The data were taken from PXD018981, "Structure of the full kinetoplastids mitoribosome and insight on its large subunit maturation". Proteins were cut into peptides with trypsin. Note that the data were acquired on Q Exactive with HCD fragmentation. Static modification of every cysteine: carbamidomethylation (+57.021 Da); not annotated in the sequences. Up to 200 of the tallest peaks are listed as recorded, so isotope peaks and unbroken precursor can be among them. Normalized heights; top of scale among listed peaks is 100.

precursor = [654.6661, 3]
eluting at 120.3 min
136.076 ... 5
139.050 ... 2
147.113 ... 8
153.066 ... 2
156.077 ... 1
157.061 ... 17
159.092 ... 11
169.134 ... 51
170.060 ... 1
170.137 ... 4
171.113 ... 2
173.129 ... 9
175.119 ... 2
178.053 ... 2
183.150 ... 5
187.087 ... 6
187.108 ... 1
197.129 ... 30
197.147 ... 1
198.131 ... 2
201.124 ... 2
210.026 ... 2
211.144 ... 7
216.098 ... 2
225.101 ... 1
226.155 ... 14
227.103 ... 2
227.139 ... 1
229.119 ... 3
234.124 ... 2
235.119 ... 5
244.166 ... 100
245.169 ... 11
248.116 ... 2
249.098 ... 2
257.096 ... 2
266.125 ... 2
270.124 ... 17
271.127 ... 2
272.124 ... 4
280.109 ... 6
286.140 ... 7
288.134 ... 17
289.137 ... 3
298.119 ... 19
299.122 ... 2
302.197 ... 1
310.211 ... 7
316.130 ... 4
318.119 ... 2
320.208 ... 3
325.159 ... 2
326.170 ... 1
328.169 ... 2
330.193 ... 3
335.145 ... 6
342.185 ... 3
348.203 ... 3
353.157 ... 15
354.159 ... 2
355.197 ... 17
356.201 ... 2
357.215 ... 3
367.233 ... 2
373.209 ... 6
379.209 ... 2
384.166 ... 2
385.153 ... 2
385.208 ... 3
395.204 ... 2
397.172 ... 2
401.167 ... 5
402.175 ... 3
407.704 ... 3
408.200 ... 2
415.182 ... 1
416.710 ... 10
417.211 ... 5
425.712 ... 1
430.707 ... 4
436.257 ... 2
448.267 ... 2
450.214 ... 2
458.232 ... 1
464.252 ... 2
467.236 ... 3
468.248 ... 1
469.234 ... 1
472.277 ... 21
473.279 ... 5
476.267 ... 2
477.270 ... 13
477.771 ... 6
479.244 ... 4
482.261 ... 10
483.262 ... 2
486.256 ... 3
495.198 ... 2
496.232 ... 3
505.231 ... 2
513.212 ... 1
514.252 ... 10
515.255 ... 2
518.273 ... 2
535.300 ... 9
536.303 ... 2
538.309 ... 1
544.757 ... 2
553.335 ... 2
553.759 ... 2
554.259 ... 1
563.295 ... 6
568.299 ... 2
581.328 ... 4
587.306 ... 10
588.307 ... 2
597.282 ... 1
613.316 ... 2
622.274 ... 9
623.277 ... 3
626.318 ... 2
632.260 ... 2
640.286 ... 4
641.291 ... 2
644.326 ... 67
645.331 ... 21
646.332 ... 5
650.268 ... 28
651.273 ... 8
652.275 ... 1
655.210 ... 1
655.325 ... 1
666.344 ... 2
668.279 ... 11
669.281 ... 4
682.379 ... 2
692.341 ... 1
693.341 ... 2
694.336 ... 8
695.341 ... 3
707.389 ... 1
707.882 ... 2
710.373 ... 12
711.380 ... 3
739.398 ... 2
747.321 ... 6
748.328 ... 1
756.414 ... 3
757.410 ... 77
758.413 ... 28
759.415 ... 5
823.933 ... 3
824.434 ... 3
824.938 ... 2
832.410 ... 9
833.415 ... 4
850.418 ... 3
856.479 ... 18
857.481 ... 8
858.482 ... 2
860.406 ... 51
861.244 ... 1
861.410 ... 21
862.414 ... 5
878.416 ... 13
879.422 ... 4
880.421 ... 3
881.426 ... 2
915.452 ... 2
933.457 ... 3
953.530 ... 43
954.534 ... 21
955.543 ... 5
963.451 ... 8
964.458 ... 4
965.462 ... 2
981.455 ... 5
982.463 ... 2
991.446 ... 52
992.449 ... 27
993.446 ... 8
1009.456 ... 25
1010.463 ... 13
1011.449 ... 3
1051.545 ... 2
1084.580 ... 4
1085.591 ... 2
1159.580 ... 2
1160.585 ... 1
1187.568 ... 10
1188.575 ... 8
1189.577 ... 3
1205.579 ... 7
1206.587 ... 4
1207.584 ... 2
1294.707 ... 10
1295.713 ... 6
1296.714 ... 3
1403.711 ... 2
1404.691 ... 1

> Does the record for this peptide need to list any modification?
The answer is no.

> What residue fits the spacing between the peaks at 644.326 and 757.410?
The spacing of 113.084 matches leucine or isoleucine (L/I), whose residue mass is 113.084.

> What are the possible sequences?
EWSQHPLMPVLGDVEPK
P(correct): 0.99

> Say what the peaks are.
147.113 (y1), 159.092 (W immonium), 169.134 (int. PV-CO), 170.137 (int. PV-CO isotope), 171.113 (int. LG), 183.150 (int. PL-CO), 187.108 (y3++), 197.129 (int. PV), 198.131 (int. PV isotope), 201.124 (int. VE-CO), 211.144 (int. PL), 216.098 (int. SQ), 226.155 (y2-H2O), 227.103 (int. EP), 227.139 (y2-NH3), 229.119 (int. VE), 235.119 (int. HP), 244.166 (y2), 245.169 (y2 isotope), 266.125 (int. QH), 272.124 (int. GDV), 286.140 (int. LGD), 288.134 (a2), 289.137 (a2 isotope), 298.119 (b2-H2O), 299.122 (b2-H2O isotope), 310.211 (int. PVL), 316.130 (b2), 326.170 (int. VEP), 328.169 (int. MPV), 335.145 (int. SQH-H2O), 342.185 (int. PLM), 348.203 (int. HPL), 353.157 (int. SQH), 354.159 (int. SQH isotope), 355.197 (y3-H2O), 356.201 (y3-H2O isotope), 367.233 (int. PVLG), 373.209 (y3), 379.209 (y7++), 384.166 (int. WSQ-H2O), 385.153 (b3-H2O), 385.208 (int. VLGD), 401.167 (int. GDVE), 402.175 (int. WSQ), 430.707 (b7-H2O++), 450.214 (int. SQHP), 472.277 (y4), 473.279 (y4 isotope), 477.270 (y9++), 477.771 (y9++ isotope), 479.244 (int. HPLM), 482.261 (int. PVLGD), 483.262 (int. PVLGD isotope), 496.232 (b8-H2O++), 505.231 (b8++), 513.212 (b4-H2O), 538.309 (int. PLMPV), 544.757 (b9-H2O++), 553.759 (b9++), 554.259 (b9++ isotope), 581.328 (int. PVLGDV), 587.306 (y5), 588.307 (y5 isotope), 626.318 (y6-H2O), 640.286 (a5), 641.291 (a5 isotope), 644.326 (y6), 645.331 (y6 isotope), 646.332 (y6 2nd isotope), 650.268 (b5-H2O), 651.273 (b5-H2O isotope), 652.275 (b5-H2O 2nd isotope), 668.279 (b5), 669.281 (b5 isotope), 707.389 (y13-H2O++), 739.398 (y7-H2O), 747.321 (b6-H2O), 748.328 (b6-H2O isotope), 757.410 (y7), 758.413 (y7 isotope), 759.415 (y7 2nd isotope), 823.933 (y15++), 824.434 (y15++ isotope), 824.938 (y15++ 2nd isotope), 850.418 (a7), 856.479 (y8), 857.481 (y8 isotope), 858.482 (y8 2nd isotope), 860.406 (b7-H2O), 861.410 (b7-H2O isotope), 862.414 (b7-H2O 2nd isotope), 878.416 (b7), 879.422 (b7 isotope), 880.421 (b7 2nd isotope), 881.426 (b7 3rd isotope), 953.530 (y9), 954.534 (y9 isotope), 955.543 (y9 2nd isotope), 981.455 (a8), 982.463 (a8 isotope), 991.446 (b8-H2O), 992.449 (b8-H2O isotope), 993.446 (b8-H2O 2nd isotope), 1009.456 (b8), 1010.463 (b8 isotope), 1084.580 (y10), 1085.591 (y10 isotope), 1187.568 (b10-H2O), 1188.575 (b10-H2O isotope), 1189.577 (b10-H2O 2nd isotope), 1205.579 (b10), 1206.587 (b10 isotope), 1207.584 (b10 2nd isotope), 1294.707 (y12), 1295.713 (y12 isotope), 1296.714 (y12 2nd isotope)

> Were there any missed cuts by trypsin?
None.